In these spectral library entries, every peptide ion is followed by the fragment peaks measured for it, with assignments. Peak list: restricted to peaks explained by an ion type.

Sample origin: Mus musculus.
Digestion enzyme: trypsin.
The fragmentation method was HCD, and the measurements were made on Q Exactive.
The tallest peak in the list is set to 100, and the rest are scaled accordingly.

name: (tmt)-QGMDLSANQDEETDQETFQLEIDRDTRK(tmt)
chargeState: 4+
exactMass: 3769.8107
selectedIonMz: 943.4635
MZ: [101.071,102.056,120.081,186.088,201.123,227.067,230.171,243.109,244.093,245.077,317.216,358.230,376.276,415.251,443.773,444.267,452.781,518.297,546.293,558.326,566.837,616.401,633.425,661.319,774.402,825.464,833.435,843.425,861.434,867.475,867.972,875.987,904.479,904.558,914.458,915.452,932.475,996.026,1004.533,1046.517,1062.048,1112.577,1354.649]
intensity: [3,2,6,3,3,2,49,7,7,2,65,13,38,15,2,12,13,8,19,6,2,7,33,100,26,3,7,19,27,3,4,3,2,4,7,11,18,11,11,7,7,6,3]
label: ["imm Q","imm E","imm F","internal AN","internal LS","internal DE-H2O","whole tag","internal NQ","internal QD","internal DE","y3^2","b1","y1","b2","y5-H2O^2","y5-NH3^2","y5^2","a3","b3","y7-NH3^2","y7^2","y3-NH3","y3","b4","b5","y11^2","a6","b6-H2O","b6","y12-NH3^2","y12-NH3^2 M+1","y12^2","a7","y5","b7-H2O","b7-NH3","b7","y14-NH3^2","y14^2","b8","y15^2","y16^2","y20-NH3^2"]
Reliability: near certain, 99%

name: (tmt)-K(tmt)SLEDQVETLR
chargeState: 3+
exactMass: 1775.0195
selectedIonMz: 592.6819
MZ: [101.072,102.056,112.087,157.109,158.093,175.119,230.171,288.204,294.218,337.734,389.252,394.276,458.799,516.312,580.340,587.010,617.366,694.396,727.410,745.419,860.449]
intensity: [2,16,7,2,10,45,100,7,6,7,7,7,10,33,22,6,2,7,3,10,3]
label: ["imm Q","imm E","imm R-NH3","y1-H2O","y1-NH3","y1","whole tag","y2","b1^2","b2^2","y3","b3^2","b4^2","b5^2","b6^2","parent-NH3^3","y5","b8^2","y6-H2O","y6","y7"]
Reliability: near certain, 99%